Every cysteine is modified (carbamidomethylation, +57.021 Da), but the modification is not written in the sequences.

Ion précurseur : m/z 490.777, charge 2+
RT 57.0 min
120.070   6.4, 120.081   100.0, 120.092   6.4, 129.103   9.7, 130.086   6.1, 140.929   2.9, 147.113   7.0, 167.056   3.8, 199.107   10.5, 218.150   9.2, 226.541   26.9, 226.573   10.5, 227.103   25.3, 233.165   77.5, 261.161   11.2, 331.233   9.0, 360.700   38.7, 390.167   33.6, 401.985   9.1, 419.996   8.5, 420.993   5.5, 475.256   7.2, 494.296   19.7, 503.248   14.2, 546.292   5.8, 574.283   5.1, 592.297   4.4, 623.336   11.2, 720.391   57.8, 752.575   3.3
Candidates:
  FLPEYLAK 99%
Mods: none
Formula: C49H73N9O12
Share of listed intensity explained: 82%
Protein: Pyruvate, phosphate dikinase (SAMN02745226_00613, A0A1M7S7Q3)
Organism: Fervidobacterium gondwanense
Neutral mass: 979.539 Da
Interpreted peaks:
120.08  immonium F
129.10  y1-H2O
130.09  y1-NH3
147.11  y1
199.11  int. PE-CO
218.15  y2
227.10  int. PE
233.17  a2
261.16  b2
331.23  y3
360.70  y6^2+
390.17  int. PEY
494.30  y4
503.25  int. LPEY
574.28  int. PEYLA
623.34  y5
720.39  y6

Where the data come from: Sample from Fervidobacterium gondwanense DSM 13020. Protein cleavage by trypsin. The measurements were made on Orbitrap Exploris 480.